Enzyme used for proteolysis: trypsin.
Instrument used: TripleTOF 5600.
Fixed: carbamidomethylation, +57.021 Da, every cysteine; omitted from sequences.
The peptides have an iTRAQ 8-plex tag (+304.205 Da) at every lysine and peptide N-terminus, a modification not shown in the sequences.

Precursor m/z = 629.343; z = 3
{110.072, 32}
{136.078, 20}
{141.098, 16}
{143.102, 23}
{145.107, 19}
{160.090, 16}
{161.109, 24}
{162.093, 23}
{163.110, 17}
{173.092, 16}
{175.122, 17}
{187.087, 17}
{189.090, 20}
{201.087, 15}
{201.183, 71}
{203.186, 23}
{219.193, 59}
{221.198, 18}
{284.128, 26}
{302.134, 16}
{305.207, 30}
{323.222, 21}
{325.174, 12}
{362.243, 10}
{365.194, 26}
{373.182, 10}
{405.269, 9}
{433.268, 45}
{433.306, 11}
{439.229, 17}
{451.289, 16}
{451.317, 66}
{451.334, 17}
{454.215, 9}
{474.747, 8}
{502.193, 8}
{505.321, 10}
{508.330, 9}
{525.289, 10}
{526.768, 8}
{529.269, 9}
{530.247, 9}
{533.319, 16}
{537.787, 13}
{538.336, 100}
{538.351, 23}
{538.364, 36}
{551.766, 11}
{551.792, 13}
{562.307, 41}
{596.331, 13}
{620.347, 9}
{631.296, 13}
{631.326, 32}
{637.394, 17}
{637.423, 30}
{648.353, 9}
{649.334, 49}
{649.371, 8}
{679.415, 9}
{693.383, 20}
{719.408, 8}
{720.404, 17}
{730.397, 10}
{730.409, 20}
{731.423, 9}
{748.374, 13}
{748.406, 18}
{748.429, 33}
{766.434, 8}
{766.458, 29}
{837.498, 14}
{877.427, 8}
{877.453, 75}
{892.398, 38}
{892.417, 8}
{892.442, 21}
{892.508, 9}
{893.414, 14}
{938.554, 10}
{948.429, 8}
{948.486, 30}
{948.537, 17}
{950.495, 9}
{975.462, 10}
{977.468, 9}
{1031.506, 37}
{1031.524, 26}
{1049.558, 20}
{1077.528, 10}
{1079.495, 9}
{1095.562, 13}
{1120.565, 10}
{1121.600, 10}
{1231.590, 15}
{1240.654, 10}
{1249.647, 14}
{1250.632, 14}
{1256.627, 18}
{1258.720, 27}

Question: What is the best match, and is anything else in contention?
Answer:
1. QESVEATAEVSK (firm)

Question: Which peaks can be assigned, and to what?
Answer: 451.317 [y(1)], 538.351 [y(2)], 637.423 [y(3)], 766.458 [y(4)], 837.498 [y(5)], 938.554 [y(6)], 433.268 [b(1)], 562.307 [b(2)], 649.334 [b(3)], 748.406 [b(4)], 877.453 [b(5)], 948.486 [b(6)], 1049.558 [b(7)], 1120.565 [b(8)], 433.306 [y(1)-H2O], 1121.600 [y(8)-NH3], 631.326 [b(3)-H2O], 730.409 [b(4)-H2O], 1031.524 [b(7)-H2O], 1231.590 [b(9)-H2O], 405.269 [a(1)], 302.134 [internal-EAT]

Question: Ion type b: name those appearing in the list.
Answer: b1, b2, b3, b4, b5, b6, b7 and b8.

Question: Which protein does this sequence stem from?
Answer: 26S proteasome non-ATPase regulatory subunit 2 homolog (Ahy_A03g015199, A0A445E060), residues 573 to 584.

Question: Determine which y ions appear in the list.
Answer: y1, y2, y3, y4, y5 and y6.

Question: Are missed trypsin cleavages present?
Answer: None.